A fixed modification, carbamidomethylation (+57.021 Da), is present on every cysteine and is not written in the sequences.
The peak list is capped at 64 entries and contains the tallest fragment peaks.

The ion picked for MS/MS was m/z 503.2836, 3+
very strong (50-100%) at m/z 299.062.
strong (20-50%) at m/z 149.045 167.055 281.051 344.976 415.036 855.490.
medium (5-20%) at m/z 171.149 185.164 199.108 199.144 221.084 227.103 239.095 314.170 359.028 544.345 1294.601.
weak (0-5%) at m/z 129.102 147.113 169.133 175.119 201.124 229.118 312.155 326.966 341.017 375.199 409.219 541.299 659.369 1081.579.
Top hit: VVDLPEPVDPKTAK (near certain)
Modifications: none
Theoretical neutral mass: 1506.8294 Da
Error: -0.3 ppm
Matched intensity: 19%
Bonds covered: 7 of 13
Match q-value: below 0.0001
From protein: Heat shock protein Hsp20 (hsp20-4, A0A060HNB5)
Taxon: Nitrososphaera viennensis
Fragment annotation:
129.102 y1-H2O
147.113 y1
171.149 a2
199.144 b2
201.124 y2-NH3
314.170 b3
541.299 y10 2+
544.345 y5
659.369 y6
855.490 y8
1081.579 y10

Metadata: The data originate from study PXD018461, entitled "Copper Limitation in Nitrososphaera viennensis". The sample comes from Nitrososphaera viennensis EN76. Sample conditions: strain: EN76; material: cells; treatment: copper limitation (TETA chelator); time: 13 days; extract: TRIzol protein extract. Digestion protease: trypsin. Spectra were acquired on Q Exactive Plus. Multiply charged fragments may be listed at their singly charged m/z, since the data were charge-deconvoluted.